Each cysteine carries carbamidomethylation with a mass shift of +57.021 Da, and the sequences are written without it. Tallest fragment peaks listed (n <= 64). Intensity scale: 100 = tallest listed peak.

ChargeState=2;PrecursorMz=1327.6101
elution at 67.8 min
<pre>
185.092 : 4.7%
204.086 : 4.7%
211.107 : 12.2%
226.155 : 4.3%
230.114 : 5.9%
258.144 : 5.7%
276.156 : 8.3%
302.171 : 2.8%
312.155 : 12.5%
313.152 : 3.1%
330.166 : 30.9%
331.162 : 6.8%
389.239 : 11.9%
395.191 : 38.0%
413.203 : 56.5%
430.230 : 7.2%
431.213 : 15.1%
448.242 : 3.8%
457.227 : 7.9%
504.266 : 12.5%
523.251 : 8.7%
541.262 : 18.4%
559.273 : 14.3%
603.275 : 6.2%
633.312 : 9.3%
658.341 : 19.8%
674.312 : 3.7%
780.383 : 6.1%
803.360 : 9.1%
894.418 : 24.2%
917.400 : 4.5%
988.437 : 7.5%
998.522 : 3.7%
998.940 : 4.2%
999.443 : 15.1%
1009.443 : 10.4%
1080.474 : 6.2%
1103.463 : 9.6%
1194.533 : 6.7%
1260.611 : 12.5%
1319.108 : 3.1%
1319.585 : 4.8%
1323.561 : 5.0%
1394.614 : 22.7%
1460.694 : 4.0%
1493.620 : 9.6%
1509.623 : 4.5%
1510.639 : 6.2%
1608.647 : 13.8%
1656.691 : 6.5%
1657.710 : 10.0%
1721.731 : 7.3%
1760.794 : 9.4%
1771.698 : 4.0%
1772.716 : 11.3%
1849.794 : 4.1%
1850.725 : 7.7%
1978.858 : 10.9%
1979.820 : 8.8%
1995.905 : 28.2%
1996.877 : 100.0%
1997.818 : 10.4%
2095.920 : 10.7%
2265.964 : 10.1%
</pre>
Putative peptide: (+42.01)-SVTTQVPKDFDAENADNFEDIEK (confidence 0.99)
Modifications: acetylation on the N-terminus
Formula: C114H172N28O45
Precursor error: +0.9 ppm
Matched intensity: 71%
Bond coverage: 18 of 22
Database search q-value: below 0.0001
Fragment annotation: 211.107 b2-H2O+ | 226.155 int PK | 230.114 int TQ | 258.144 y2-H2O+ | 276.156 y2+ | 302.171 a3+ | 312.155 b3-H2O+ | 313.152 int TTQ-H2O | 330.166 b3+ | 331.162 int TTQ | 389.239 y3+ | 413.203 b4-H2O+ | 430.230 int VTTQ | 431.213 b4+ | 504.266 y4+ | 541.262 b5-H2O+ | 559.273 b5+ | 603.275 int PKDFD | 633.312 y5+ | 658.341 b6+ | 674.312 int PKDFDA | 780.383 y6+ | 894.418 y7+ | 998.522 b9+ | 998.940 y17++ | 1009.443 y8+ | 1080.474 y9+ | 1194.533 y10+ | 1260.611 b11+ | 1319.108 p-NH3++ | 1323.561 y11+ | 1394.614 y12+ | 1460.694 b13+ | 1509.623 y13+ | 1510.639 y13+ 13C | 1656.691 y14+ | 1760.794 b16+ | 1771.698 y15+ | 1978.858 y17-H2O+ | 1979.820 y17-NH3+ | 1996.877 y17+ | 2095.920 y18+ | 2265.964 b20+

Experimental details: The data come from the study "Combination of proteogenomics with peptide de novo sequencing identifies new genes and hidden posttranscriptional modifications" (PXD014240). Sample organism: Sordaria macrospora. Peptides were generated by digestion with trypsin.